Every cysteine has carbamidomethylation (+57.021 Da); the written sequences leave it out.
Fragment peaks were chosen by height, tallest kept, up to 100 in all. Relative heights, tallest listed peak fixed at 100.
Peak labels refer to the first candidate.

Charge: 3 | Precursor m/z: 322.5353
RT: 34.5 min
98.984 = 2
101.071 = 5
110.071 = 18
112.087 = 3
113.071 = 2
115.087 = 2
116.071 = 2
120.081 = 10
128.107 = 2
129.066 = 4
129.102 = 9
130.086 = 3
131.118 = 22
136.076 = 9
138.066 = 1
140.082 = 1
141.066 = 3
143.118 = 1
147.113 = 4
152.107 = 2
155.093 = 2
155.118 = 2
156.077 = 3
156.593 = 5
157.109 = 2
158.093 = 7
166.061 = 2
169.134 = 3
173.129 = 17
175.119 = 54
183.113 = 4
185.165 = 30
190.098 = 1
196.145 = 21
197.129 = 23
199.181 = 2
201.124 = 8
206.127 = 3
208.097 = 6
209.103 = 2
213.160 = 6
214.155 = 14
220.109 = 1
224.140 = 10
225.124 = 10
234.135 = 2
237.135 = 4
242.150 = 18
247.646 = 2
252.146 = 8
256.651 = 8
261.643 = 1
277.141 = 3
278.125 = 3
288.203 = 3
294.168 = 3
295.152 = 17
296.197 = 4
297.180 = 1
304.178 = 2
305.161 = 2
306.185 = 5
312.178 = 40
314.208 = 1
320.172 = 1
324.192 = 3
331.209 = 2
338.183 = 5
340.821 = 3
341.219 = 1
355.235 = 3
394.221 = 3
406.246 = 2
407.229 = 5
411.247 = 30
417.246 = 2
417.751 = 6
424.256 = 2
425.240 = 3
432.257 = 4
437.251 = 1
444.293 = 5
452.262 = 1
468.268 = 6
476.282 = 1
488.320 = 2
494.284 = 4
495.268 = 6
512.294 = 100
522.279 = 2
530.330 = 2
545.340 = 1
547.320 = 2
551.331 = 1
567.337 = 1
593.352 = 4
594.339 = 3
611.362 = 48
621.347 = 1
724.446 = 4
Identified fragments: imm Q (101.071); imm H (110.071); imm R-NH3 (112.087); y2²⁺ (156.593); y1-H2O (157.109); y1-NH3 (158.093); VT-CO internal (173.129); y1 (175.119); VT-H2O internal (183.113); LV-CO internal (185.165); VT internal (201.124); y3²⁺ (206.127); LV internal (213.160); a2 (214.155); b2-H2O (224.140); b2-NH3 (225.124); VH internal (237.135); b2 (242.150); y4-H2O²⁺ (247.646); y4²⁺ (256.651); y2-H2O (294.168); y2-NH3 (295.152); LVT-H2O internal (296.197); y5-H2O²⁺ (297.180); y5²⁺ (306.185); y2 (312.178); LVT internal (314.208); TVH-H2O internal (320.172); TVH internal (338.183); QLV internal (341.219); b3 (355.235); y3-NH3 (394.221); y3 (411.247); y7-H2O²⁺ (417.751); VTVH internal (437.251); y4-H2O (494.284); y4-NH3 (495.268); y4 (512.294); y5-H2O (593.352); y5-NH3 (594.339); y5 (611.362); y6 (724.446)
Suggested sequence: LQLVTVHR
Certainty: firm, 99%
Mods: none | Share of listed intensity explained: 70% | Bonds covered: 6 of 7 | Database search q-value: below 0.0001

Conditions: Taxon: Cricetulus griseus. enzyme=trypsin. MS2 spectra: HCD, acquired on Orbitrap Eclipse.